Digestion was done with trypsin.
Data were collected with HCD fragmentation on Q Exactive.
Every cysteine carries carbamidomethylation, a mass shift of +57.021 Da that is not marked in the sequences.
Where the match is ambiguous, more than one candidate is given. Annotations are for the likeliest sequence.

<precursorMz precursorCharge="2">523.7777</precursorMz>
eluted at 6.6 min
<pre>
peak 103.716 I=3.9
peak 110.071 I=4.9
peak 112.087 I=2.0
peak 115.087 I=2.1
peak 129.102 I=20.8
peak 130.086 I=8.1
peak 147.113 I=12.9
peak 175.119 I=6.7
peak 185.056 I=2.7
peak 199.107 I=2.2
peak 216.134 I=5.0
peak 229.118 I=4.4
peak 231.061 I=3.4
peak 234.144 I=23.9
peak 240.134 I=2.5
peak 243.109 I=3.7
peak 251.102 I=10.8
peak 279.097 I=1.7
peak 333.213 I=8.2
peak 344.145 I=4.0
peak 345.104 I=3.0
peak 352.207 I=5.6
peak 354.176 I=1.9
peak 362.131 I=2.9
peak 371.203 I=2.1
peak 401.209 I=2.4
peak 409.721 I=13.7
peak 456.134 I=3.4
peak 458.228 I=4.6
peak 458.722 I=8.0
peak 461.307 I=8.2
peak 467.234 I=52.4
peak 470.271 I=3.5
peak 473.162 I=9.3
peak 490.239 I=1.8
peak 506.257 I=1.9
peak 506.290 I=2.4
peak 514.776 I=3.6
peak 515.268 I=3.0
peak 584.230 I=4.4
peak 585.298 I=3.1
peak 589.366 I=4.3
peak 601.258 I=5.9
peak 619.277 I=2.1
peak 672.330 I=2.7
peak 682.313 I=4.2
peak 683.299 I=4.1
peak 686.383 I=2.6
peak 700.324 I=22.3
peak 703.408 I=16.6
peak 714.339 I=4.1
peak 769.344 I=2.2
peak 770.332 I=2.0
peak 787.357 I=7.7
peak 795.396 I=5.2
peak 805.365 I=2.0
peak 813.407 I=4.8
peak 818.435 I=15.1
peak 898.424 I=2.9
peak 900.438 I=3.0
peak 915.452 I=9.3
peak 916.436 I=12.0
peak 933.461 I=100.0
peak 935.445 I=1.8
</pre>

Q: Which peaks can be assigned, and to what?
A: 129.10 y1-H2O+, 130.09 y1-NH3+, 147.11 y1+, 216.13 y2-H2O+, 229.12 b2+, 231.06 N(+0.98)D internal, 234.14 y2+, 243.11 NQ internal, 333.21 y3+, 344.15 b3+, 345.10 N(+0.98)DN internal, 352.21 y6++, 371.20 NQK internal, 401.21 y7-NH3++, 409.72 y7++, 458.23 y8-H2O++, 458.72 y8-NH3++, 461.31 y4+, 467.23 y8++, 470.27 NQKV internal, 473.16 N(+0.98)DNQ internal, 514.78 parent-H2O++, 515.27 parent-NH3++, 589.37 y5+, 686.38 y6-NH3+, 703.41 y6+, 714.34 b6+, 795.40 b7-H2O+, 813.41 b7+, 818.44 y7+, 900.44 b8+, 915.45 y8-H2O+, 916.44 y8-NH3+, 933.46 y8+

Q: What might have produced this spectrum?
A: IN(+0.98)DNQKVSK
Confidence: confident, 99%

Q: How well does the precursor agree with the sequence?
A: Expected m/z 523.7775; deviation +0.4 ppm.

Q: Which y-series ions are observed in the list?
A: y1, y2, y3, y4, y5, y6, y7 and y8.